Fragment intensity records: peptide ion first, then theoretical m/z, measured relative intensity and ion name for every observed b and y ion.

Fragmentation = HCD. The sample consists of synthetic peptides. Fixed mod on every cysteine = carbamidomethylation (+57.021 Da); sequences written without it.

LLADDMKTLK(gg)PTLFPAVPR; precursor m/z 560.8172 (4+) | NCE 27
227.175(22) b2
270.169(53) y5^2
272.172(5) y2
298.213(3) b3
343.703(8) y6^2
371.240(6) y3
413.239(1) b4
442.277(15) y4
499.295(7) y9^2
528.266(3) b5
539.330(100) y5
620.364(2) y10^2
622.339(5) b10^2
659.307(1) b6
672.031(5) y17^3
686.398(16) y6
709.726(2) y18^3
721.390(3) b12^2
727.430(1) y12^2
777.932(5) b13^2
787.402(1) b7
799.482(4) y7
851.466(3) b14^2
888.450(2) b8
900.530(2) y8
914.511(1) y15^2
997.583(9) y9
1001.534(3) b9
1243.672(2) b10

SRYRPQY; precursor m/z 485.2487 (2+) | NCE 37
182.081(29) y1
244.140(31) b2
282.150(16) y4^2
310.140(5) y2
330.682(17) b5^2
394.712(12) b6^2
407.193(41) y3
441.733(12) y6^2
563.305(52) b4
660.358(29) b5
726.357(100) y5

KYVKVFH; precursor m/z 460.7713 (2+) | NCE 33
156.077(100) y1
292.166(7) b2
303.145(66) y2
391.234(17) b3
396.724(6) y6^2
402.214(30) y3
519.329(4) b4
530.309(33) y4
618.397(5) b5
629.377(45) y5
765.466(5) b6
792.440(38) y6

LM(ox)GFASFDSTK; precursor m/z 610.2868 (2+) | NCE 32
147.113(6) y1
248.160(6) y2
261.127(33) b2
318.148(13) b3
335.193(20) y3
450.219(13) y4
465.217(2) b4
536.254(1) b5
553.745(10) y10^2
597.288(13) y5
684.320(32) y6
755.357(41) y7
902.425(14) y8
959.447(100) y9
1106.482(8) y10